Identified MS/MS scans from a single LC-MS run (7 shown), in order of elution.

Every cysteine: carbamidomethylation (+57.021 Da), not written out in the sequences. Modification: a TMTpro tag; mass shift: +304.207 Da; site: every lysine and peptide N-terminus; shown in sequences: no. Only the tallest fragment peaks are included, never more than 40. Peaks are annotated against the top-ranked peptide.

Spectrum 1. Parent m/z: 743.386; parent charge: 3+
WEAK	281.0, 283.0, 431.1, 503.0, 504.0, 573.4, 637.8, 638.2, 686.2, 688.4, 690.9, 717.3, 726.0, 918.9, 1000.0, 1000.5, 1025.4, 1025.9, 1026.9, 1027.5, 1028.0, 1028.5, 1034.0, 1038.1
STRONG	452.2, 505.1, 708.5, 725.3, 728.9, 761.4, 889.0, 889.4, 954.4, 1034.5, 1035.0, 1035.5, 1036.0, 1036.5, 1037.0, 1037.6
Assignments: b11 2+ (889.0), y3 (452.2), y8 (954.4), b13 2+ (1027.5), b6 2+ (638.2), y13 2+ (918.9), b7 2+ (688.4), b8 2+ (717.3), b5 2+ (573.4)
Ranking: {"SGTKYETGTQDNYR": "90%"}

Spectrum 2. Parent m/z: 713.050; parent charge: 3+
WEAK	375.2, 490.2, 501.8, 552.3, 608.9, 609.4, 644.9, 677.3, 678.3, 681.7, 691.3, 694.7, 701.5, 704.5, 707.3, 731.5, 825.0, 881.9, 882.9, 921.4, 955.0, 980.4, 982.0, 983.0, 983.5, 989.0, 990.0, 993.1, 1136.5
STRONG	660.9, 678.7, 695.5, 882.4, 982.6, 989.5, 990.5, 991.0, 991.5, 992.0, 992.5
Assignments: b11 2+ (882.4), y3 (375.2), b13 2+ (982.0), b4 2+ (501.8), precursor-H2O 3+ (707.3), b5 2+ (552.3), b7 2+ (644.9), y8 (921.4), y4 (490.2), b6 2+ (608.9)
Ranking: {"KAGHTLACAEDAER": "90%"}

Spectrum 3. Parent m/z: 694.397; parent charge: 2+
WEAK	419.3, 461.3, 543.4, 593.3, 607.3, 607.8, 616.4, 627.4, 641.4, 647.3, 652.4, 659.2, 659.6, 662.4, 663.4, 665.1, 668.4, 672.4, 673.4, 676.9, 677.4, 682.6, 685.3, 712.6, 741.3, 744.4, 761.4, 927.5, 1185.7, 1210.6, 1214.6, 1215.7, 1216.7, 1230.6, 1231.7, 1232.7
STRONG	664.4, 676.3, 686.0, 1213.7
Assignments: b7 (1213.7), y7 (927.5), precursor-H2O 2+ (685.3), b7 isotope (1214.6), y5 (627.4), b1 (461.3), b3 (761.4), a7 (1185.7), y6 (741.3), b3-NH3 (744.4), b2 (647.3)
Ranking: {"RWNPNIQR": "95%"}

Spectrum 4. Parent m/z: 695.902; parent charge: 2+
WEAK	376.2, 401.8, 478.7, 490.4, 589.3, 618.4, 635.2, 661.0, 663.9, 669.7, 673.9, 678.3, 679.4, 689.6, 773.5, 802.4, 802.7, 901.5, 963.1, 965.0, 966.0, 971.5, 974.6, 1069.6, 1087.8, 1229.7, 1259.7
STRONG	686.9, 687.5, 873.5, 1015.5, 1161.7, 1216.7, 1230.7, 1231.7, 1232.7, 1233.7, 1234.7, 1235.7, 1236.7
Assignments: b9 (1216.7), precursor-H2O 2+ (686.9), y9 (1015.5), b6 (873.5), b1 (376.2), b3 (618.4), y8 (901.5), y7 (773.5), b7 (974.6), b5 (802.4), b2 (490.4), b8-H2O (1069.6), y5 (589.3), b8 (1087.8)
Ranking: {"ANQALATLER": "99%"}

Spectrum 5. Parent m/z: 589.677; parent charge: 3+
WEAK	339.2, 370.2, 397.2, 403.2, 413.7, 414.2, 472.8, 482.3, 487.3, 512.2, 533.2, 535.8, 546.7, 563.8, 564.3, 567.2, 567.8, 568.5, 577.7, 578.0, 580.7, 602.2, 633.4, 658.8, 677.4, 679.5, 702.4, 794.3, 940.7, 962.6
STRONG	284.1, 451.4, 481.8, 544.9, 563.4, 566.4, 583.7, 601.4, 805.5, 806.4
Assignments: b5 (805.5), y6 2+ (481.8), y2 (566.4), precursor-H2O 3+ (583.7), b5 isotope (806.4), y1 (451.4), b9 2+ (601.4), b8 2+ (544.9), y6-H2O 2+ (472.8), y3 (679.5), y6 (962.6), b7 2+ (487.3), y2 isotope (567.2), y4 (794.3), b4 (677.4), b8-H2O 2+ (535.8), b5 2+ (403.2), b4 2+ (339.2), b10 2+ (658.8)
Ranking: {"TSALQPADLDK": "99%"}

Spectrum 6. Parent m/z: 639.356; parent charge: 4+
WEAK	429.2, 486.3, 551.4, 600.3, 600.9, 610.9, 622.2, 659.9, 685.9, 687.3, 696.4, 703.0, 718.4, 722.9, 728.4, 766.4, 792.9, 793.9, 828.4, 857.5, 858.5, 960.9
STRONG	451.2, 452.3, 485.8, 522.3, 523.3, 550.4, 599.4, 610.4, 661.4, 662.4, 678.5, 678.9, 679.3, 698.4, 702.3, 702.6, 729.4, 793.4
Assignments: y1 (451.2), y2 (522.3), b4 (661.4), y10 2+ (678.9), y2 isotope (523.3), b4 isotope (662.4), y1 isotope (452.3), y13 2+ (793.4), b6 (857.5), b6 isotope (858.5)
Ranking: {"EAGVPVIGDGGLQYSGDIAK": "90%"}

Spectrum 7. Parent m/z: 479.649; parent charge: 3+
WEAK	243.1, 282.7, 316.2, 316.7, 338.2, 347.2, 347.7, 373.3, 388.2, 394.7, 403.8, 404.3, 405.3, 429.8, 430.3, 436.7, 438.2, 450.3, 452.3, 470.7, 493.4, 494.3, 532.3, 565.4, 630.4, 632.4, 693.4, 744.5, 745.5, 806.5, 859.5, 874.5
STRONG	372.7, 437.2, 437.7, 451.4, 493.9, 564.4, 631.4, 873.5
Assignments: y1 (451.4), b5 2+ (437.2), b6 2+ (493.9), b3 (631.4), b5 (873.5), b4 2+ (372.7), y2 (564.4), y4 2+ (403.8), b4 (744.5), y1 isotope (452.3), b5 isotope (874.5), y3 (693.4), y2 2+ (282.7), y3 2+ (347.2), b3 isotope (632.4), y2 isotope (565.4), b2 (532.3), y4 (806.5), b4 isotope (745.5)
Ranking: {"NLVLELK": "99%"}

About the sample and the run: The sample originates from Streptomyces formicae. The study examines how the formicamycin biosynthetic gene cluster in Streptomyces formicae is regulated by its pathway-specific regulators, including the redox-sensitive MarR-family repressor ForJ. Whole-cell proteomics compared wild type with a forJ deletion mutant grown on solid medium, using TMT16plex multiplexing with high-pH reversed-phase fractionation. Conditions of this sample: material: whole-cell biomass; medium: SFM agar; time: 5 days growth. The protease here was trypsin. Fragmentation by CID; spectra measured on Orbitrap Eclipse. The fragment scans are low resolution (about ±0.5 m/z).